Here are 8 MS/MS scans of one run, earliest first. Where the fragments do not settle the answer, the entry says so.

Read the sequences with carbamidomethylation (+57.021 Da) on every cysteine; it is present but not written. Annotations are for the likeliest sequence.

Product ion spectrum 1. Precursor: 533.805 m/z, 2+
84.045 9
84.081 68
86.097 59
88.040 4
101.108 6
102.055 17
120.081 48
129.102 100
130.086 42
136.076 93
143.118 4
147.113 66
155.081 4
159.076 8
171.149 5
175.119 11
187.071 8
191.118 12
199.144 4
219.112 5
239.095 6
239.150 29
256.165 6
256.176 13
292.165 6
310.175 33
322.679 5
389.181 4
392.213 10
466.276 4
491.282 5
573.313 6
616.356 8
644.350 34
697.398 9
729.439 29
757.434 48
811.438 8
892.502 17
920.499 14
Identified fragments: 147.113 = y1 +K, 310.175 = y2 +Y, 811.438 = y7, 256.176 = b2 +VR, 573.313 = b5 +PGY, 644.350 = b6 +A, 322.679 = b6^2, 757.434 = b7 +L, 920.499 = b8 +Y, 129.102 = y1-18, 130.086 = y1-17, 292.165 = y2-18, 239.150 = b2-17, 616.356 = a6, 729.439 = a7, 892.502 = a8, 155.081 = int PG, 389.181 = int PGYA, 84.081 = immonium K-17, 86.097 = immonium L/I, 101.108 = immonium K, 136.076 = immonium Y
Rank 1: VRPGYALYK
ID confidence: 0.85
Other possibilities: anything else, 0.15
Modified residues: none
Theoretical neutral mass: 1065.5971 Da
Protein: Uncharacterized protein (Cthe_1212, A3DER5)
Protein's organism: Acetivibrio thermocellus
Order not fixed by the main ion series: V1-R2, P3-Y5

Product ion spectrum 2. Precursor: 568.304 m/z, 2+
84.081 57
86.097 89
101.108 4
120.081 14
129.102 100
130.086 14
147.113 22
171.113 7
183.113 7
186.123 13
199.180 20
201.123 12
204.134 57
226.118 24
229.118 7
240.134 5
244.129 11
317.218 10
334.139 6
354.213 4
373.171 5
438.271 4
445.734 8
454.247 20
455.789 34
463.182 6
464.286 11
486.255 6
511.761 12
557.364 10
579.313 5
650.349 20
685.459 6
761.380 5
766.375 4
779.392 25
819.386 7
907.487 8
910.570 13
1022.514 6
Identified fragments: none
Rank 1: no peptide assigned

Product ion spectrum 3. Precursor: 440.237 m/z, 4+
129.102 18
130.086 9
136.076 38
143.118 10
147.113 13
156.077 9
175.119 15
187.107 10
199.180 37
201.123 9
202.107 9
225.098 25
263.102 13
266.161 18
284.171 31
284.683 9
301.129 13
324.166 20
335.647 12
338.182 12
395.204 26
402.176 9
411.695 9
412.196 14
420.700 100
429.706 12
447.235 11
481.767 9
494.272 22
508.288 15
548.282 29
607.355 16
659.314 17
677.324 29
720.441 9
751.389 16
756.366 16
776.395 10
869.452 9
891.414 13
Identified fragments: none
Rank 1: not identified

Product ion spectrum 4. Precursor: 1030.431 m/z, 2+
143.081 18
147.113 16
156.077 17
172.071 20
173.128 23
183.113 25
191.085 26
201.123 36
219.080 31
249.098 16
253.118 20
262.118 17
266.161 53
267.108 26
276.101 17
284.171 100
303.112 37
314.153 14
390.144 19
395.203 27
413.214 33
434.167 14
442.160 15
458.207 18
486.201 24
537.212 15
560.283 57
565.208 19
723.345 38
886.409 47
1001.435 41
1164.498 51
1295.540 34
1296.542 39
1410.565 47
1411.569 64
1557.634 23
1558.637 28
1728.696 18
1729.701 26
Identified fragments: none
Rank 1: not identified

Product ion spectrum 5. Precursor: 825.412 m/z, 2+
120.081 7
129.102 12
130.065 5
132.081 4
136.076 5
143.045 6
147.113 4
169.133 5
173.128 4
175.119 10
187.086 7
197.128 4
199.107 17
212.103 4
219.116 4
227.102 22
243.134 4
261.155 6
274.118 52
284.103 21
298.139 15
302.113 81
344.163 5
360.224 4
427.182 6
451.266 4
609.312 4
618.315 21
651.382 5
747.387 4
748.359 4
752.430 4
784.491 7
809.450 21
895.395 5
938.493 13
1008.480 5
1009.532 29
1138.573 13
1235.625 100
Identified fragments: none
Rank 1: unidentified

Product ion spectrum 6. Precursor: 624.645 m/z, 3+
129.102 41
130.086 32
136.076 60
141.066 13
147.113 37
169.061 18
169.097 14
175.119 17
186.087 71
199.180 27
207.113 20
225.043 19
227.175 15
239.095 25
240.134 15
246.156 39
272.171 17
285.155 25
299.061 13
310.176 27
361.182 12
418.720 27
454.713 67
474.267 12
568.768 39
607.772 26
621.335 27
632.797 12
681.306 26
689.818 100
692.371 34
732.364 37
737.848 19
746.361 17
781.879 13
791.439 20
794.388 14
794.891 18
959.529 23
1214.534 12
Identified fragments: none
Rank 1: no reliable match

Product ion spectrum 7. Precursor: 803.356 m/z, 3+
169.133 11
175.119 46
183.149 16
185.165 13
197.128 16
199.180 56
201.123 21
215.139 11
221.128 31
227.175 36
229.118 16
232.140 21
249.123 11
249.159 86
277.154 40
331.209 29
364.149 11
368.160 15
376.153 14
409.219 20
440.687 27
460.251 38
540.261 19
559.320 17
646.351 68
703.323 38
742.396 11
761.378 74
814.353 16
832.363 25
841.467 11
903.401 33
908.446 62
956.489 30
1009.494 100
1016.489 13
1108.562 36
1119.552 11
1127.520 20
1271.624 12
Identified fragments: none
Rank 1: none found

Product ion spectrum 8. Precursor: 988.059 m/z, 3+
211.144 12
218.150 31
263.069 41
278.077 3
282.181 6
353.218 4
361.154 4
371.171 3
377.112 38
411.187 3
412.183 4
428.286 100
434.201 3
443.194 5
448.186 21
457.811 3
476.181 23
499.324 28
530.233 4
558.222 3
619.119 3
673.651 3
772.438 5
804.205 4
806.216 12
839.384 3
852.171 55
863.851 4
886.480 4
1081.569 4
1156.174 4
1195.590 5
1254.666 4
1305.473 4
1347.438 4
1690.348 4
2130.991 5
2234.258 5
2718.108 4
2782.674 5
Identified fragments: none
Rank 1: no reliable match

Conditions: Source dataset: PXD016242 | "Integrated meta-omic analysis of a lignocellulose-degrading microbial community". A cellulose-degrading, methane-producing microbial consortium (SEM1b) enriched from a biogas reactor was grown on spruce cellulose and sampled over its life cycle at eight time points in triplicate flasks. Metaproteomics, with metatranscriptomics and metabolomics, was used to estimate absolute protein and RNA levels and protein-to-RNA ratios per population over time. Conditions of this sample: organism: SEM1b microbial consortium (Ruminiclostridium thermocellum, Coprothermobacter proteolyticus, Methanothermobacter thermautotrophicus and others); material: cells from culture; medium: spruce cellulose medium; time: 13 h. Digestion: trypsin. Instrument: Q Exactive; fragmentation: HCD.